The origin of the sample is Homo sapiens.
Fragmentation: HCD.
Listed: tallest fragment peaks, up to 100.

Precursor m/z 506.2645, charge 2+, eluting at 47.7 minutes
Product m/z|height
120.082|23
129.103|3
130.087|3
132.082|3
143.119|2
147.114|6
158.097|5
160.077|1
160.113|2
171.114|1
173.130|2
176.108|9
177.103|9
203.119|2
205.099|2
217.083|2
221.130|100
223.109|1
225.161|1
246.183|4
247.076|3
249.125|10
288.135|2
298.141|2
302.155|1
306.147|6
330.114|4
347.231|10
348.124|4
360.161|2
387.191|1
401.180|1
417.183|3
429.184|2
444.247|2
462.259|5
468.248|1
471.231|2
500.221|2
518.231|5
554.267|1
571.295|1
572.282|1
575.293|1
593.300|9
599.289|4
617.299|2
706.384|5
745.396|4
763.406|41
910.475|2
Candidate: TFGLMDTVK
Match confidence: 99%
Modifications: none; Theoretical neutral mass: 1010.5107 Da; Bonds covered: 8 of 8; From protein: Glucocorticoid modulatory element-binding protein 1 (GMEB1, Q9Y692); Location: 310-318; Neutral mass: 1010.514 Da
Fragment assignments:
- a2, 221.13
- y7, 763.41
- immonium F, 120.08
- b2, 249.13
- y3, 347.23
- int(FG-CO), 177.10
- y5, 593.30
- b3, 306.15
- y1, 147.11
- y4, 462.26
- y6, 706.38
- int(MDT-H2O), 330.11
- int(MDT), 348.12
- y2, 246.18
- y7-H2O, 745.40
- y1-NH3, 130.09
- int(GLMD), 417.18
- y1-H2O, 129.10
- int(MD), 247.08
- int(DT), 217.08
- b3-H2O, 288.14
- y8, 910.48
- y4-H2O, 444.25
- int(GL-CO), 143.12
- int(LMD), 360.16
- int(FG), 205.10
- int(GLM), 302.16
- y5-H2O, 575.29
- int(GL), 171.11